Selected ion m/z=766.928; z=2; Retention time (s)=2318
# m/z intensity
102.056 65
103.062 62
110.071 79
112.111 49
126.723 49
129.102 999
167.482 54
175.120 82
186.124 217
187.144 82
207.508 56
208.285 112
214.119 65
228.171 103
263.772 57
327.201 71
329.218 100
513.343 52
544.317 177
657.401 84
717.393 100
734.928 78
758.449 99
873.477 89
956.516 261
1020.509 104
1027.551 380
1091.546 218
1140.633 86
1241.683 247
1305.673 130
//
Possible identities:
1. VKTLAM[Oxidation]DTILANAR [99%]
Modifications: oxidation on M6
Formula: C65H117N19O21S
Calculated monoisotopic mass: 1531.8392 Da
Matched intensity: 54%
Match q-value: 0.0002
Species: Homo sapiens
Observed mass: 1531.841 Da
Order not shown by the fragments: L10-A13
Fragment ions: {"y10-CH4SO": 1027.551, "y9-CH4SO": 956.516, "y12-CH4SO": 1241.683, "y10": 1091.546, "y5": 544.317, "y12": 1305.673, "y9": 1020.509, "b2": 228.171, "y13++": 717.393, "b3": 329.218, "y7": 758.449, "y8": 873.477, "y11-CH4SO": 1140.633, "y6": 657.401, "y1": 175.120, "prec-CH4SO++": 734.928, "b5": 513.343}

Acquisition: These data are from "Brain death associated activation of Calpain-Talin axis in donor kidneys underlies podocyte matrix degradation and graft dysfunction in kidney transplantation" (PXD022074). Sample organism: Homo sapiens. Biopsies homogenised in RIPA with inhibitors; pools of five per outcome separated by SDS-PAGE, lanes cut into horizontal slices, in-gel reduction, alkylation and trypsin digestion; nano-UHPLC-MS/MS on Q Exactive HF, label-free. Sample conditions: run type: fraction series; material: kidney cortex biopsy, pooled; fraction: gel slice 17. The proteins had been digested by trypsin. Instrument for these spectra: Q Exactive HF.